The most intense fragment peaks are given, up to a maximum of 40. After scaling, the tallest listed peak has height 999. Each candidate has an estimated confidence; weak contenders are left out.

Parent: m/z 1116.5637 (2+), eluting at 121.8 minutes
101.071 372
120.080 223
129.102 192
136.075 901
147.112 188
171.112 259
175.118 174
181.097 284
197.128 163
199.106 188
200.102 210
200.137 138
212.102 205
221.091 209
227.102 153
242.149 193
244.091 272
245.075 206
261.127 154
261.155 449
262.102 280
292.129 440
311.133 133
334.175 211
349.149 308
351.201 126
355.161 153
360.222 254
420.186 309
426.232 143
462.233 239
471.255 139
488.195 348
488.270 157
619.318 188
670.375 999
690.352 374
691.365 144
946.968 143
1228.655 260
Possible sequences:
- IGYQAQVEDPTNLIAMQVGGK (confidence 0.90)
Matched intensity: 46%
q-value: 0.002
Precursor neutral mass: 2231.113 Da
Stretches of unproven order: I1-G2, A5-D9, P10-I14, M16-Q17
Peak annotations: {"101.071": "imm. Q", "129.102": "y1-H2O", "136.075": "imm. Y", "147.112": "y1", "171.112": "b2", "261.155": "y3", "334.175": "b3", "349.149": "internal GYQ", "360.222": "y4", "420.186": "internal GYQA", "426.232": "internal PTNL", "462.233": "b4", "471.255": "y5-NH3", "619.318": "y6", "690.352": "y7", "1228.655": "y12"}

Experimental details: Protease used: trypsin. Instrument: Q Exactive (fragmentation by HCD).